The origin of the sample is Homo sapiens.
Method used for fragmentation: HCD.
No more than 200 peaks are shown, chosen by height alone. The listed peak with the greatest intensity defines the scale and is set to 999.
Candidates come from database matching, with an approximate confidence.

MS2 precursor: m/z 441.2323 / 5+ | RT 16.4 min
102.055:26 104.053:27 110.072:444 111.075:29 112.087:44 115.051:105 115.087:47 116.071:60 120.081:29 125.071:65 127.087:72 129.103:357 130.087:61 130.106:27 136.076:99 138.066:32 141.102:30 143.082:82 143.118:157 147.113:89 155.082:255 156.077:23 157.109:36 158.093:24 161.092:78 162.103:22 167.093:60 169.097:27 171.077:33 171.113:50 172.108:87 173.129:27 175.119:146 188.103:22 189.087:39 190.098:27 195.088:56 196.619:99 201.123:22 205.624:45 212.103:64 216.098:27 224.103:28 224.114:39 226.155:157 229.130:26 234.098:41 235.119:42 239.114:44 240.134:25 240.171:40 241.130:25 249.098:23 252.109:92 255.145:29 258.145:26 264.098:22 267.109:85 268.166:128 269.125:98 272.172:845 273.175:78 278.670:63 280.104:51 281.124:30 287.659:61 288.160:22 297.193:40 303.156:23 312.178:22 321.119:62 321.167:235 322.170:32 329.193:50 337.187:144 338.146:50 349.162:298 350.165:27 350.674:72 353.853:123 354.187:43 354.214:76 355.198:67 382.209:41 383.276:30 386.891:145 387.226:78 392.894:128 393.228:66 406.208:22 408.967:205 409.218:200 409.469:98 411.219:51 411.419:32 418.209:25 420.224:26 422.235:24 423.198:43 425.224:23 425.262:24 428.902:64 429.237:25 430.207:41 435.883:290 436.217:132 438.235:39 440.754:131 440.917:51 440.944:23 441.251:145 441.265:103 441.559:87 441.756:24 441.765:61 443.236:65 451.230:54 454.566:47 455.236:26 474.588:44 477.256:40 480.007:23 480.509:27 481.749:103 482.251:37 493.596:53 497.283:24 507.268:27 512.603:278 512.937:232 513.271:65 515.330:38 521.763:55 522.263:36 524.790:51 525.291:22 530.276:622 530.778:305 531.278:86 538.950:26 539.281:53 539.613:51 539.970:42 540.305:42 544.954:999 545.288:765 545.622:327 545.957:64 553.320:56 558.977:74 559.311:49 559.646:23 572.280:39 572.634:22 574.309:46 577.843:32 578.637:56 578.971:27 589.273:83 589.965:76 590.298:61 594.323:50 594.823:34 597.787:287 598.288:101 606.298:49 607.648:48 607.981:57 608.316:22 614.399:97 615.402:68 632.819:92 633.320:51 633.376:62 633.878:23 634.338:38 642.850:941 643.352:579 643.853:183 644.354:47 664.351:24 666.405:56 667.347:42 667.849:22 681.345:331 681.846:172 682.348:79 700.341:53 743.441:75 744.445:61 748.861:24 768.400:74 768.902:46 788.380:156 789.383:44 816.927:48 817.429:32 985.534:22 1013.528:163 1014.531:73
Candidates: {"GGPGLSTPGGHPKPPHRGGGEPR": "very strong"}
Modifications: none
Molecular formula: C94H148N34O28
Intensity explained: 56%
Source protein: Splicing factor, proline- and glutamine-rich (SFPQ, P23246)
Protein positions: 220-242
Protein's organism: Homo sapiens
Neutral mass: 2201.125 Da
Order not shown by the fragments: P15-R17, G18-E21
Fragment ions: Imm-E = 102.055, Imm-H = 110.072, Imm-H M+1 = 111.075, Imm-R-NH3 = 112.087, b2 = 115.051, int. GP-CO = 127.087, int. GL-CO = 143.118, int. GP = 155.082, y1-H2O = 157.109, y1-NH3 = 158.093, int. ST-CO = 161.092, int. GH-CO = 167.093, int. ST-H2O = 171.077, int. GL = 171.113, int. LS-CO = 173.129, y1 = 175.119, int. ST = 189.087, int. GH = 195.088, int. LS = 201.123, b3 = 212.103, int. PK = 226.155, int. HP = 235.119, int. GLS-H2O = 240.134, a4 = 241.130, int. GGH = 252.109, y2-NH3 = 255.145, int. GLS = 258.145, int. PGL = 268.166, b4 = 269.125, y2 = 272.172, y2 M+1 = 273.175, int. PGGH = 349.162, int. PGGH M+1 = 350.165, y10^3+ = 353.853, y10^3+ M+1 = 354.187, a5 = 354.214, int. PGLS = 355.198, b5 = 382.209, y12^3+ = 428.902, y12^3+ M+1 = 429.237, b6-H2O = 451.230, y13^3+ = 474.588, y9^2+ = 481.749, y9^2+ M+1 = 482.251, y14^3+ = 493.596, y15^3+ = 512.603, y15^3+ M+1 = 512.937, y15^3+ M+2 = 513.271, y10-NH3^2+ = 521.763, y10-NH3^2+ M+1 = 522.263, y10^2+ = 530.276, y10^2+ M+1 = 530.778, y10^2+ M+2 = 531.278, y16^3+ = 544.954, y16^3+ M+1 = 545.288, y16^3+ M+2 = 545.622, y16^3+ M+3 = 545.957, y6 = 572.280, int. PGGHPK = 574.309, y17^3+ = 578.637, y17^3+ M+1 = 578.971, y11^2+ = 594.323, y11^2+ M+1 = 594.823, y18^3+ = 607.648, y18^3+ M+1 = 607.981, y18^3+ M+2 = 608.316, y12-NH3^2+ = 634.338, y12^2+ = 642.850, y12^2+ M+1 = 643.352, y12^2+ M+2 = 643.853, y12^2+ M+3 = 644.354, y20^3+ = 664.351, b8 = 667.347, y15^2+ = 768.400, y15^2+ M+1 = 768.902, y16^2+ = 816.927, y16^2+ M+1 = 817.429